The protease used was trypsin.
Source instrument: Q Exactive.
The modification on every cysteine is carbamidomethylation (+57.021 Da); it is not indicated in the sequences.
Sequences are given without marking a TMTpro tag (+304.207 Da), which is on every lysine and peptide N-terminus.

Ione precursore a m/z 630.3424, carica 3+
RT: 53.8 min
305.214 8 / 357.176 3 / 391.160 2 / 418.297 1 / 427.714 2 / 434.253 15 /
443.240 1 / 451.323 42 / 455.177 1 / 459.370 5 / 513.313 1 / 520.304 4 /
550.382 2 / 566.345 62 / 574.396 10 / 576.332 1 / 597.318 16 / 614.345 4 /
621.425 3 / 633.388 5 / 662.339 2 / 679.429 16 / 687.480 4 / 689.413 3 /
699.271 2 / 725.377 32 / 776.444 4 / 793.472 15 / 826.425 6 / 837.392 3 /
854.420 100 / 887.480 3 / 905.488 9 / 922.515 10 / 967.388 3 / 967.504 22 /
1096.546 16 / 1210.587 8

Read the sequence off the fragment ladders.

From precursor m/z 630.3424 and charge 3+, the neutral mass comes to 1888.005 Da.

Stepping through the y ions from the C-terminus, beginning from water plus a proton (19.018):
y1 451.323: +432.305 = K(+304.21)
y2 566.345: +115.022 = D
y3 679.429: +113.084 = L/I
y4 793.472: +114.043 = N
y5 922.515: +129.043 = E
How far from the last y ion to MH+? 966.50 = unidentified residues

b fragments, read from the N-terminus, starting with one proton (1.007):
b1 434.253: +433.246 = E with the terminal +304.21
b2 597.318: +163.065 = Y
b3 725.377: +128.059 = Q
b4 854.420: +129.043 = E
b5 967.504: +113.084 = L/I
b6 1096.546: +129.042 = E
b7 1210.587: +114.041 = N
Going from the last b ion to the whole peptide (MH+ minus water): 660.42 = unidentified residues

The sequence assigned to this spectrum is EYQEIENLDK, and its computed mass is 1888.008 Da. Telling L from I takes more than these masses.

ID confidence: 0.99
Marked peaks:
- y1+, 451.32
- y2+, 566.35
- y3+, 679.43
- y4+, 793.47
- y5+, 922.52
- b1+, 434.25
- b2+, 597.32
- b3+, 725.38
- b4+, 854.42
- b5+, 967.50
- b6+, 1096.55
- b7+, 1210.59
- y4-NH3+, 776.44
- y5-NH3+, 905.49
- b4-NH3+, 837.39
- a4+, 826.43
- int. IEN, 357.18
- cleaved tag, 305.21